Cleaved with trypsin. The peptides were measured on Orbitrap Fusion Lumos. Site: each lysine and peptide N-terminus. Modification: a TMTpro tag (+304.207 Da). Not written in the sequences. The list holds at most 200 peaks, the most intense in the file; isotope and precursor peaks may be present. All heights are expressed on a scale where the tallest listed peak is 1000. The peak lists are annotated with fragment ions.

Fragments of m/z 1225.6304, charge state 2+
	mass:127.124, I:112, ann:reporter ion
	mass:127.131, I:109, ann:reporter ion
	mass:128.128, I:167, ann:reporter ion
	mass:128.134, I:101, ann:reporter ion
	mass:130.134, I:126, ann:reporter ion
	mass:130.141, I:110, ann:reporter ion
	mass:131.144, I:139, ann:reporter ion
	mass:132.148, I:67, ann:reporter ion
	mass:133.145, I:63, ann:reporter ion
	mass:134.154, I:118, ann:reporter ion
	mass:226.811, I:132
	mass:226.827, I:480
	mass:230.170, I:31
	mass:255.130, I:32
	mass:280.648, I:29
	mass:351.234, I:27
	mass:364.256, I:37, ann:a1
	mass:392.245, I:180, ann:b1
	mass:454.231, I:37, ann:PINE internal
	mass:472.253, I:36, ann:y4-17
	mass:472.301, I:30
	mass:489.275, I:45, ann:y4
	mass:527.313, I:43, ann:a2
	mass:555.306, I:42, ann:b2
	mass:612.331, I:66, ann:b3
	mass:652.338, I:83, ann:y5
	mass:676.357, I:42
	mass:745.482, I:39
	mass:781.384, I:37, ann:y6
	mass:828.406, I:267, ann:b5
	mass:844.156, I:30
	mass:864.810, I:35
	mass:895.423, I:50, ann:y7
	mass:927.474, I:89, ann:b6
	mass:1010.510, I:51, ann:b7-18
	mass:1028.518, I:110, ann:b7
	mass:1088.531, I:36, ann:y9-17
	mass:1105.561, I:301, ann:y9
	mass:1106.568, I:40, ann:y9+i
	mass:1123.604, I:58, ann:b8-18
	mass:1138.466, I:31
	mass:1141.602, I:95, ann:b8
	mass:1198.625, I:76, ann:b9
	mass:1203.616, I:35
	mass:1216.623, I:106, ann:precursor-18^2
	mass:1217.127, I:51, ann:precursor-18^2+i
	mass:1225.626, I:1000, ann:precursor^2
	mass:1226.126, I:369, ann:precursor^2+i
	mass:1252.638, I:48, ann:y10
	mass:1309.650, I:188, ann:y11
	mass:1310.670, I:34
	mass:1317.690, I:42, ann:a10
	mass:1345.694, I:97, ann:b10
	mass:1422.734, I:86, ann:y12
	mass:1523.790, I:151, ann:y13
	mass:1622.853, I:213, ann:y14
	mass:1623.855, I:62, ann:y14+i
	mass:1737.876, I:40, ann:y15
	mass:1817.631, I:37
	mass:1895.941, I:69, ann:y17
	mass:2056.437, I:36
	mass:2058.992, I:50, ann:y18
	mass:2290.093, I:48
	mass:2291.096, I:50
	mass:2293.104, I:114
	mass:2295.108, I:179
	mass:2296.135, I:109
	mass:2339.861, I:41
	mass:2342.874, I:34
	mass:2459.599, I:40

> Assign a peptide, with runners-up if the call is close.
SYGTDVTLGFPINEYNSLR (0.99)

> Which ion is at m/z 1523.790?
m/z 1523.790 is due to y13, that is, the last 13 residues (TLGFPINEYNSLR), charge 1+.

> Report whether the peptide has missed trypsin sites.
Count: 0.

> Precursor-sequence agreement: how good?
Referenced to the computed m/z of 1225.6298, the error is +0.5 ppm.

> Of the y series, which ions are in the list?
y4, y5, y6, y7, y9, y10, y11, y12, y13, y14, y15, y17 and y18.